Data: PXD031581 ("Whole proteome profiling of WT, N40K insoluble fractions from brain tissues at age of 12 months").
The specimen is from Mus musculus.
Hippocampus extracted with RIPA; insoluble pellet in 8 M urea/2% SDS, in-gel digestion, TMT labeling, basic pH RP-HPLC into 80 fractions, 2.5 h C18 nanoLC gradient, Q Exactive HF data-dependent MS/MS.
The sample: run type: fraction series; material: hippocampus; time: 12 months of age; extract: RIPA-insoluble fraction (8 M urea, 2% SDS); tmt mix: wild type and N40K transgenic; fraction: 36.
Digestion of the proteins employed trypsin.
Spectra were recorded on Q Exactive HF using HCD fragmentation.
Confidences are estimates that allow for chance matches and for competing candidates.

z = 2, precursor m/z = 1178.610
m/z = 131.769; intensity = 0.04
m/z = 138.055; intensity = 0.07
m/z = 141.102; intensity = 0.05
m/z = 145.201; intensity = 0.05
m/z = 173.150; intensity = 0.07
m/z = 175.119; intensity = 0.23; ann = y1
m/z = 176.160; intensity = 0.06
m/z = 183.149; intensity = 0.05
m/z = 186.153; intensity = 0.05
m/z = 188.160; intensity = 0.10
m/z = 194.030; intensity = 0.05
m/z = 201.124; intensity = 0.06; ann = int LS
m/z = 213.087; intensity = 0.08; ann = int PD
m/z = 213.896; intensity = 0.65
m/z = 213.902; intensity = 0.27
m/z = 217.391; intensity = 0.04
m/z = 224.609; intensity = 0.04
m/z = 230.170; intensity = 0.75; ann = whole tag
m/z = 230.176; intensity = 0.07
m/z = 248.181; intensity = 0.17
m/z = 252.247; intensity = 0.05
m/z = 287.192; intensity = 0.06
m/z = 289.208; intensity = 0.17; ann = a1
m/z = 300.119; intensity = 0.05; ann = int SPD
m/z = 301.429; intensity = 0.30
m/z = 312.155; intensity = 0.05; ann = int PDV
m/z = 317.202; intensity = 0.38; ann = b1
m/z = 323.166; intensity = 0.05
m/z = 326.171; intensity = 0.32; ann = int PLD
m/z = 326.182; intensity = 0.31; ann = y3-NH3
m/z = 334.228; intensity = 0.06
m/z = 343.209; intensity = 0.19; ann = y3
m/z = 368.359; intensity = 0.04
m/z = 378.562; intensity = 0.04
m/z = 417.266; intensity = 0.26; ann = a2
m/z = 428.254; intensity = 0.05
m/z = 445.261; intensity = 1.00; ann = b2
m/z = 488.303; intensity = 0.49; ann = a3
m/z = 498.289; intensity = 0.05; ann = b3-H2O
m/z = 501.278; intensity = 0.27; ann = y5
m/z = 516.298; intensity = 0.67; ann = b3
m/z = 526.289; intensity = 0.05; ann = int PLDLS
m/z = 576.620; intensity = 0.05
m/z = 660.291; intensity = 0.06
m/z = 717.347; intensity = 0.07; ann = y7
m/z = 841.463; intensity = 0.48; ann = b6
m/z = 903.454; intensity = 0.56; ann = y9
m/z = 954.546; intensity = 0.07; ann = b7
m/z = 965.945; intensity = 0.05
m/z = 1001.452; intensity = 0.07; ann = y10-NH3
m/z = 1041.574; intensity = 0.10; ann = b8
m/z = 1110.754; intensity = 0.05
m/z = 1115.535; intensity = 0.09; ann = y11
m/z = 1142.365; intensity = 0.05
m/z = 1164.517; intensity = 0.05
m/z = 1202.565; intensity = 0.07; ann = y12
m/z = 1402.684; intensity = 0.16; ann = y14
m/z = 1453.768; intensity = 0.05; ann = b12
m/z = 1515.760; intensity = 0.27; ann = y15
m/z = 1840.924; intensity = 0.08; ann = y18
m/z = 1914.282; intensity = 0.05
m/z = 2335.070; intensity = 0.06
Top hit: (tmt)-SQAPLDLSLSPDVSSEASPAR
Est. probability: 99%
Calculated monoisotopic mass: 2355.2121 Da
Cleavages seen: 13 of 20
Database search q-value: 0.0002
Protein's organism: Mus musculus
Observed mass: 2355.205 Da
Order not fixed by the main ion series: P4-D6, P11-D12, V13-S14, S15-E16, A17-S18, P19-A20